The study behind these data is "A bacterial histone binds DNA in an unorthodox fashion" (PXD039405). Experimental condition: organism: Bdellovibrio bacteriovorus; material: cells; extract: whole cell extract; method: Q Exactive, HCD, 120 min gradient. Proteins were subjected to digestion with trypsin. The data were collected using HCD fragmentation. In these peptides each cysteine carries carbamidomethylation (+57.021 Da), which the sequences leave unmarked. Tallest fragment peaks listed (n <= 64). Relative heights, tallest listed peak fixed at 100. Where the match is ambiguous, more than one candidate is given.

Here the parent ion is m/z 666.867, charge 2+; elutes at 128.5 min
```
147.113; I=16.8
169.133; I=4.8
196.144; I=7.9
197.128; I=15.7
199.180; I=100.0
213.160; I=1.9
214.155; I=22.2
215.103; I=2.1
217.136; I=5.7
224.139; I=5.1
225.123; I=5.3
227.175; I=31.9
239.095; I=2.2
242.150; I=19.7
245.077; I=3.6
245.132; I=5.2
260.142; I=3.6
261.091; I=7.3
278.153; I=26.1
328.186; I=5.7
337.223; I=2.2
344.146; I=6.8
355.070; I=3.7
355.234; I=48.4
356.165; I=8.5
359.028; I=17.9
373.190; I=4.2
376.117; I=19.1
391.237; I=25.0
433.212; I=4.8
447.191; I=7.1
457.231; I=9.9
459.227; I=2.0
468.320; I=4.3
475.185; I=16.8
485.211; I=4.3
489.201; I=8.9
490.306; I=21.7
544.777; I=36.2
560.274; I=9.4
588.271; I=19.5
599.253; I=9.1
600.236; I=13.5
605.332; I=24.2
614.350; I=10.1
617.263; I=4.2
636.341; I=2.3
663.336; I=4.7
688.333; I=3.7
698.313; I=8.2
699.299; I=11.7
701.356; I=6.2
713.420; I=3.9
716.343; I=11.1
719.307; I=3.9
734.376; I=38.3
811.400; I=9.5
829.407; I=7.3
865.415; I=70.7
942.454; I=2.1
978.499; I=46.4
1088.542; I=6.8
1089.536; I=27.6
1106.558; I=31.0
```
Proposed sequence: LIQIMEDVLMK - very high
Modified residues: none
Molecular formula: C59H105N13O17S2
Matched intensity: 76%
Bond coverage: 9 of 10
Protein: Purine nucleoside phosphorylase (B9G79_00440, A0A1Z3N3T5)
Ions assigned:
y1 147.11
a2 199.18
int. VL 213.16
int. IQ-CO 214.16
int. DV 215.10
int. IM-CO 217.14
b2 227.18
int. IQ 242.15
int. ED 245.08
int. IM 245.13
y2-H2O 260.14
int. ME 261.09
y2 278.15
int. DVL 328.19
b3-H2O 337.22
int. EDV 344.15
b3 355.23
int. QIM 373.19
int. MED 376.12
y3 391.24
y7^2+ 433.21
int. EDVL 457.23
int. DVLM 459.23
b4 468.32
int. MEDV 475.19
int. IMED 489.20
y4 490.31
y9-H2O^2+ 544.78
y5 605.33
y6 734.38
y7 865.42
y8 978.50
y9-H2O 1088.54
y9-NH3 1089.54
y9 1106.56